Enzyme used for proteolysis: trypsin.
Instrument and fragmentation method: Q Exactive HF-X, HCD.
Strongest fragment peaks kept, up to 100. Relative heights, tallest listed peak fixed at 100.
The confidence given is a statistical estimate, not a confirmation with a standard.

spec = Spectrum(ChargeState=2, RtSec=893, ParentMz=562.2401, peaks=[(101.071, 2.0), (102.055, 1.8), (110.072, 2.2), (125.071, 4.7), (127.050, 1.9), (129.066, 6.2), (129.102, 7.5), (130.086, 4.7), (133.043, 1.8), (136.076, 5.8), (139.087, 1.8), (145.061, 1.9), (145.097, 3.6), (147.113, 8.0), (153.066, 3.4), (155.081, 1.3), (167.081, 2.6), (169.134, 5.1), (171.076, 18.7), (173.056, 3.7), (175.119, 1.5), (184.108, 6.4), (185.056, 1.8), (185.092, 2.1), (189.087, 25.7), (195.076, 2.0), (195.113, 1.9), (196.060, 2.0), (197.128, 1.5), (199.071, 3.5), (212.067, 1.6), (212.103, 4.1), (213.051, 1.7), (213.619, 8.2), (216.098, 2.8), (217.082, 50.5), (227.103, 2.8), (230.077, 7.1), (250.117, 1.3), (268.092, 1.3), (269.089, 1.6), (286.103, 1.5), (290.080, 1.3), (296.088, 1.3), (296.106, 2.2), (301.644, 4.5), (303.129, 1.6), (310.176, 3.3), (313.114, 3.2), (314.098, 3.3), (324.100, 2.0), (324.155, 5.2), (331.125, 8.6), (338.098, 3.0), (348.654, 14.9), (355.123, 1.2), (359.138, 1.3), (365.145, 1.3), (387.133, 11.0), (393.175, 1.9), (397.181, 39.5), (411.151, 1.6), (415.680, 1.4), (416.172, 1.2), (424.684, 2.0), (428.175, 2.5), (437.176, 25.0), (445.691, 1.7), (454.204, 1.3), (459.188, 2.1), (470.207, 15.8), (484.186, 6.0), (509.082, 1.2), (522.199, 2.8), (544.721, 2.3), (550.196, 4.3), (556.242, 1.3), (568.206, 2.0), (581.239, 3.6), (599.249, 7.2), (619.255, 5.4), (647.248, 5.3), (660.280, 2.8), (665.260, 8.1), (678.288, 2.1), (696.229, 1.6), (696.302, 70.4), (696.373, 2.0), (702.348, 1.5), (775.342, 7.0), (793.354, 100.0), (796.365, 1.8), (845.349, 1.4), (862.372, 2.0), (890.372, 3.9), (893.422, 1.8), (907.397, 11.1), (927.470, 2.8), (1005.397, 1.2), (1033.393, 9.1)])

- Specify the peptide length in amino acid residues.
  9 amino acid residues.

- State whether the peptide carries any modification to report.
  Yes, modified as follows: carbamidomethylation on C7.

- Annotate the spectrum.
  147.11 y1 | 310.18 y2 | 470.21 y3 | 599.25 y4 | 696.30 y5 | 348.65 y5++ | 793.35 y6 | 397.18 y6++ | 907.40 y7 | 454.20 y7++ | 217.08 b2 | 331.13 b3 | 428.18 b4 | 129.10 y1-H2O | 130.09 y1-NH3 | 581.24 y4-H2O | 678.29 y5-H2O | 775.34 y6-H2O | 890.37 y7-NH3 | 445.69 y7-NH3++ | 1005.40 y8-NH3 | 199.07 b2-H2O | 313.11 b3-H2O | 314.10 b3-NH3 | 411.15 b4-NH3 | 189.09 a2 | 303.13 a3 | 184.11 internal NP-CO | 195.11 internal PP | 212.10 internal NP | 227.10 internal PE | 230.08 internal DN | 290.08 internal EC(+57.02) | 296.11 internal C(+57.02)Y-CO | 324.10 internal C(+57.02)Y | 324.16 internal PPE | 387.13 internal PEC(+57.02) | 484.19 internal PPEC(+57.02) | 550.20 internal PEC(+57.02)Y | 647.25 internal PPEC(+57.02)Y | 102.06 imm. E | 133.04 imm. C(cam) | 136.08 imm. Y

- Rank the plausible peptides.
  TDNPPEC(+57.02)YK [0.99]

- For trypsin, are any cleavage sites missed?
  There are none.

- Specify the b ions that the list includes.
  b2, b3 and b4.